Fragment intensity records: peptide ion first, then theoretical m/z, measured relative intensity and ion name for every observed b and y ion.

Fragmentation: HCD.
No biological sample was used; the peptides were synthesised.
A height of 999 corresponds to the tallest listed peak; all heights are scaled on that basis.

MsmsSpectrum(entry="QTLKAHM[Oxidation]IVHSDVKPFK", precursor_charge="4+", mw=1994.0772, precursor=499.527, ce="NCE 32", mass_to_charge=np.array([391.234, 147.113, 309.702, 470.258, 410.732, 820.456, 589.331, 519.329, 658.855, 294.181, 551.636, 733.424, 618.397, 616.998, 623.013, 528.795, 508.938, 762.903, 585.338, 957.515, 485.259, 727.385, 519.792, 689.351, 588.321, 631.837, 826.951, 260.168]), ab=np.array([999, 680, 519, 386, 289, 270, 263, 205, 195, 191, 170, 163, 144, 137, 123, 113, 113, 109, 106, 95, 95, 94, 70, 66, 64, 47, 47, 38]), ion=["y3", "y1", "y5++", "b8++", "y7++", "y7", "y15+++", "y4", "y11++", "y2", "y14+++", "y6", "y5", "b16+++", "y16+++", "y9++", "y13+++", "y13++", "y10++", "y8", "y12+++", "y12++", "b9++", "b12++", "b10++", "b11++", "y14++", "y4++"])

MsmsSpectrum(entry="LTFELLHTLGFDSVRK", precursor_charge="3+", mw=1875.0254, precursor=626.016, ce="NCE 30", mass_to_charge=np.array([831.454, 881.978, 757.920, 215.139, 808.431, 580.315, 693.399, 1022.563, 636.853, 636.857, 921.515, 1159.622, 604.341, 489.314, 147.113, 491.250, 751.410, 404.719, 478.266, 511.785, 376.208]), ab=np.array([999, 479, 303, 280, 277, 230, 173, 140, 120, 120, 94, 94, 82, 67, 65, 63, 26, 19, 15, 15, 14]), ion=["y14++", "y15++", "y13++", "b2", "y7", "y10++", "y12++", "y9", "b11++", "y11++", "y8", "y10", "y5", "y4", "y1", "b4", "y6", "y7++", "b8++", "y9++", "y6++"])

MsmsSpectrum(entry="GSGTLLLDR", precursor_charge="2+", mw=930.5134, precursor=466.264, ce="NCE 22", mass_to_charge=np.array([516.314, 629.398, 403.230, 787.467, 303.130, 145.061, 290.146, 416.214, 730.446, 394.237, 529.298, 175.119, 365.727, 315.203, 437.753, 642.382, 202.082, 757.409]), ab=np.array([999, 671, 600, 419, 228, 181, 171, 166, 123, 91, 87, 69, 53, 40, 37, 35, 17, 6]), ion=["y4", "y5", "y3", "y7", "b4", "b2", "y2", "b5", "y6", "y7++", "b6", "y1", "y6++", "y5++", "y8++", "b7", "b3", "b8"])

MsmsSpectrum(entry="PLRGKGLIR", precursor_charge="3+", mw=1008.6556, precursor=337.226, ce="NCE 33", mass_to_charge=np.array([456.809, 175.119, 458.309, 643.425, 288.203, 400.267, 401.287, 609.383, 211.144, 586.404, 305.195, 276.684, 367.245, 552.362, 322.216, 361.737, 722.467, 184.126]), ab=np.array([999, 811, 530, 203, 195, 132, 75, 41, 35, 30, 26, 20, 20, 16, 14, 11, 10, 8]), ion=["y8++", "y1", "y4", "y6", "y2", "y7++", "y3", "b6", "b2", "y5", "b6++", "b5++", "b3", "b5", "y6++", "b7++", "b7", "b3++"])